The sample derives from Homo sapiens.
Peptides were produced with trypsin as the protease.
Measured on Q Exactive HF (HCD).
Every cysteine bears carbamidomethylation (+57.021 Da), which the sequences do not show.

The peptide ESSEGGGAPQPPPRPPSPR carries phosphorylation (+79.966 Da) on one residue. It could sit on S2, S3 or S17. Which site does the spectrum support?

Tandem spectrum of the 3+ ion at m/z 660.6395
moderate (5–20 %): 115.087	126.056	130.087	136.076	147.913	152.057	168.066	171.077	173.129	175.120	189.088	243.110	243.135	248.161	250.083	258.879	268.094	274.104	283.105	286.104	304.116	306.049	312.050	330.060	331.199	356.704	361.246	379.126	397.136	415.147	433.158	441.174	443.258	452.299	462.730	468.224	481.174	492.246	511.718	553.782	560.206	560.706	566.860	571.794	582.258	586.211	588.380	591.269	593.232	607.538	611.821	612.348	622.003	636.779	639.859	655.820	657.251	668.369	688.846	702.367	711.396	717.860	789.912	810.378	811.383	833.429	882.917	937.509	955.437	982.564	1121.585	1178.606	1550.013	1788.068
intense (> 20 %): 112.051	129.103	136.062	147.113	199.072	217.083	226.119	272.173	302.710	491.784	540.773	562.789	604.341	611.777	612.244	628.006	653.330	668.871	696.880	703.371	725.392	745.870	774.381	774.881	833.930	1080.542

The observation of y(9)^2 at 540.773, y(11)^2 at 653.330 and y(15)^2 at 774.381 is consistent with S17 and inconsistent with S3. For b(2) at 217.083, y(9)^2 at 540.773 and y(15)^2 at 774.381, S17 gives a match and placement on S2 gives none. The modification is assigned to S17: ESSEGGGAPQPPPRPPS[Phospho]PR.

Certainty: 99%
Labelled peaks: 175.120 [y(1)], 189.088 [a(2)], 199.072 [b(2)-18], 217.083 [b(2)], 226.119 [PQ internal], 243.110 [GGGA internal], 272.173 [y(2)], 274.104 [SEG internal], 286.104 [b(3)-18], 304.116 [b(3)], 415.147 [b(4)-18], 433.158 [b(4)], 443.258 [y(8)-98^2], 491.784 [y(9)-98^2], 492.246 [y(8)^2], 540.773 [y(9)^2], 586.211 [b(7)-18], 604.341 [y(11)-98^2], 639.859 [y(12)-98^2], 653.330 [y(11)^2], 657.251 [b(8)-18], 668.369 [y(13)-98^2], 668.871 [y(13)-98^2+i], 688.846 [y(12)^2], 696.880 [y(14)-98^2], 725.392 [y(15)-98^2], 745.870 [y(14)^2], 774.381 [y(15)^2], 774.881 [y(15)^2+i], 789.912 [y(16)-98^2], 833.429 [y(17)-98^2], 833.930 [y(17)-98^2+i], 982.564 [y(9)-98], 1080.542 [y(9)]